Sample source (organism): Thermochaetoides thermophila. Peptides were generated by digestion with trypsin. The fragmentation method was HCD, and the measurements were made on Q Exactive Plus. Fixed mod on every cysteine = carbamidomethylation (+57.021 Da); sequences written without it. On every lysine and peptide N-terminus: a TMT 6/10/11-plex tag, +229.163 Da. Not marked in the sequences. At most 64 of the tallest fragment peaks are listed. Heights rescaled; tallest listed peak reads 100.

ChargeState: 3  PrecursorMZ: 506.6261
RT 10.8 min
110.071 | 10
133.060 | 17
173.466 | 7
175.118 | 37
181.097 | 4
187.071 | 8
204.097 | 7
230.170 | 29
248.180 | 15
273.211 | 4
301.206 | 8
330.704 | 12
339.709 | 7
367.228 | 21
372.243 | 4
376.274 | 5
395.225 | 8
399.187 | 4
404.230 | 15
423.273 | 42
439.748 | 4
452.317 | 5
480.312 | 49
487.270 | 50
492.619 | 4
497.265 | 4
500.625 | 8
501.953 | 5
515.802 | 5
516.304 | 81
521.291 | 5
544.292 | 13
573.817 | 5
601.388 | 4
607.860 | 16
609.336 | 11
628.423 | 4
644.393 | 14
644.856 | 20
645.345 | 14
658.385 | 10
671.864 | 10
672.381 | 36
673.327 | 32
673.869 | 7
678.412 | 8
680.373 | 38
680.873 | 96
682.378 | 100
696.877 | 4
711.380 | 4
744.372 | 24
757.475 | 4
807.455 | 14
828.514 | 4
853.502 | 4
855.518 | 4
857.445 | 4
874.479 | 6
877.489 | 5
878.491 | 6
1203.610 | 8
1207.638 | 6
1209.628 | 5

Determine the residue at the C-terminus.
Residue: arginine (R).

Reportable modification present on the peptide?
No.

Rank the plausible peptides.
AADQIEKER (very likely) / AADQEIKER (long shot)

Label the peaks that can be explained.
516.304	y6^2
487.270	b3
175.118	y1
672.381	b8^2
230.170	tag ion
607.860	b7^2
644.393	y3-17
609.336	y8^2
500.625	parent-18^3
301.206	b1
573.817	y7^2
372.243	b2
711.380	b5-17
273.211	a1

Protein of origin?
BRCT domain-containing protein (CTHT_0043720, G0S8X0, Chaetomium thermophilum), residues 571 to 579.

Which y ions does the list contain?
y1, y6, y7 and y8.

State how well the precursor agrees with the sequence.
The computed m/z is 506.6278; the error is therefore -3.3 ppm.

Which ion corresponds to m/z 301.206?
The peak at m/z 301.206 belongs to b1, i.e. the first residue (A), charge 1+.